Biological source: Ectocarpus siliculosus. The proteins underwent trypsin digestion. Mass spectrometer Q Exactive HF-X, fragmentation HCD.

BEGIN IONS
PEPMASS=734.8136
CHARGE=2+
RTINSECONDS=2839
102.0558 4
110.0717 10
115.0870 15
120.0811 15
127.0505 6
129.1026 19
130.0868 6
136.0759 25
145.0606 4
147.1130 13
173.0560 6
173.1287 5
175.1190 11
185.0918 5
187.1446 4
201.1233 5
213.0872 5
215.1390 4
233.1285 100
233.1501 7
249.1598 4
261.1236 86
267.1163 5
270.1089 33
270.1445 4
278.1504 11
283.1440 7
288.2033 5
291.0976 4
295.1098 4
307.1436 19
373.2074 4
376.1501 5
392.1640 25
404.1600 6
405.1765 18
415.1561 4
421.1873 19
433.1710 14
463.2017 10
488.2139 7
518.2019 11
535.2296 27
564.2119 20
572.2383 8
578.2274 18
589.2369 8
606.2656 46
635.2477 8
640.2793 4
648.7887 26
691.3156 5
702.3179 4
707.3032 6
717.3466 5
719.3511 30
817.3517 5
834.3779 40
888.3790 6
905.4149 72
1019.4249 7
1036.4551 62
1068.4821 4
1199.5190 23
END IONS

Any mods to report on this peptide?
Yep: carbamidomethylation on C12.

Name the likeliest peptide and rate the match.
GDPYMADIANNC(+57.02)K [99%]

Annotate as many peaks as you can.
y1-H2O = 129.1026, y1-NH3 = 130.0868, Y immonium = 136.0759, a2 = 145.0606, y1 = 147.1130, b2 = 173.0560, DP-CO internal = 185.0918, DP internal = 213.0872, PY-CO internal = 233.1285, PY internal = 261.1236, YM-CO internal = 267.1163, b3 = 270.1089, YM internal = 295.1098, y2 = 307.1436, DPY internal = 376.1501, PYM internal = 392.1640, y3-NH3 = 404.1600, a4 = 405.1765, y3 = 421.1873, b4 = 433.1710, PYMA internal = 463.2017, y4-NH3 = 518.2019, y4 = 535.2296, b5 = 564.2119, PYMAD internal = 578.2274, y5-NH3 = 589.2369, y5 = 606.2656, b6 = 635.2477, y11-NH3^2 = 640.2793, y11^2 = 648.7887, PYMADI internal = 691.3156, y6-NH3 = 702.3179, y6 = 719.3511, y7-NH3 = 817.3517, y7 = 834.3779, y8 = 905.4149, y9-NH3 = 1019.4249, y9 = 1036.4551, y10 = 1199.5190

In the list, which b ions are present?
b2, b3, b4, b5 and b6.

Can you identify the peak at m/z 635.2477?
m/z 635.2477 corresponds to b6, i.e. the first 6 residues (GDPYMA), charge 1+.